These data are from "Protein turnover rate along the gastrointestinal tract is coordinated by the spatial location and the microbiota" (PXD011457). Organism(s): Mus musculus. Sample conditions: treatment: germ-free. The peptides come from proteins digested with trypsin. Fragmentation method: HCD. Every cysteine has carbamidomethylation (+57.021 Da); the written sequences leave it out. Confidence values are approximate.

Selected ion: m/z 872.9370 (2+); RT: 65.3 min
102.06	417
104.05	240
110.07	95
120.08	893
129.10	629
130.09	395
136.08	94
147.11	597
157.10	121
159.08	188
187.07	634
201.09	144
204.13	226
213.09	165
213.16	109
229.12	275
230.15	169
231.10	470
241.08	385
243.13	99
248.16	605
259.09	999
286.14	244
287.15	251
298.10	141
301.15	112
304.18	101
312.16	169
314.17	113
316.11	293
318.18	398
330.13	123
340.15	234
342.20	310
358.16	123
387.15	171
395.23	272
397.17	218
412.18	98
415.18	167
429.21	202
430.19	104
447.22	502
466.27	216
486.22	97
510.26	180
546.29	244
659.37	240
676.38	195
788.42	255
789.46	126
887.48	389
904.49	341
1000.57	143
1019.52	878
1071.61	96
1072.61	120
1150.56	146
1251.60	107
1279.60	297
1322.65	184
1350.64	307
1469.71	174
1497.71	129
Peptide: FRISTAIDDMEAFTK - very high, 99%
Modifications: none | Matched intensity: 46% | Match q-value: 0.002 | Taxon: Mus musculus | Residues whose order the peaks leave open: F1-R2, I3-A6
Marked peaks:
102.06	417 "E immonium"
104.05	240 "M immonium"
110.07	95 "n/a"
120.08	893 "F immonium"
129.10	629 "y1-H2O"
130.09	395 "y1-NH3"
136.08	94 "n/a"
147.11	597 "y1"
157.10	121 "n/a"
159.08	188 "n/a"
187.07	634 "n/a"
201.09	144 "n/a"
204.13	226 "n/a"
213.09	165 "n/a"
213.16	109 "n/a"
229.12	275 "n/a"
230.15	169 "y2-H2O"
231.10	470 "n/a"
241.08	385 "n/a"
243.13	99 "n/a"
248.16	605 "y2"
259.09	999 "n/a"
286.14	244 "n/a"
287.15	251 "b2-NH3"
298.10	141 "n/a"
301.15	112 "n/a"
304.18	101 "b2"
312.16	169 "n/a"
314.17	113 "n/a"
316.11	293 "n/a"
318.18	398 "n/a"
330.13	123 "n/a"
340.15	234 "n/a"
342.20	310 "n/a"
358.16	123 "n/a"
387.15	171 "n/a"
395.23	272 "y3"
397.17	218 "n/a"
412.18	98 "y7-H2O^2+"
415.18	167 "n/a"
429.21	202 "n/a"
430.19	104 "n/a"
447.22	502 "n/a"
466.27	216 "y4"
486.22	97 "n/a"
510.26	180 "b9^2+"
546.29	244 "n/a"
659.37	240 "n/a"
676.38	195 "b6"
788.42	255 "n/a"
789.46	126 "b7"
887.48	389 "n/a"
904.49	341 "b8"
1000.57	143 "n/a"
1019.52	878 "b9"
1071.61	96 "n/a"
1072.61	120 "n/a"
1150.56	146 "b10"
1251.60	107 "a11"
1279.60	297 "b11"
1322.65	184 "a12"
1350.64	307 "b12"
1469.71	174 "a13"
1497.71	129 "b13"
Likely co-fragmented peptide: EEVGEEAIVELVENGK [z=2] - 204.13 -> y2; 259.09 -> b2; 318.18 -> y3; 358.16 -> b3; 415.18 -> b4; 447.22 -> y4; 546.29 -> y5; 659.37 -> y6; 788.42 -> y7; 887.48 -> y8; 1000.57 -> y9; 1071.61 -> y10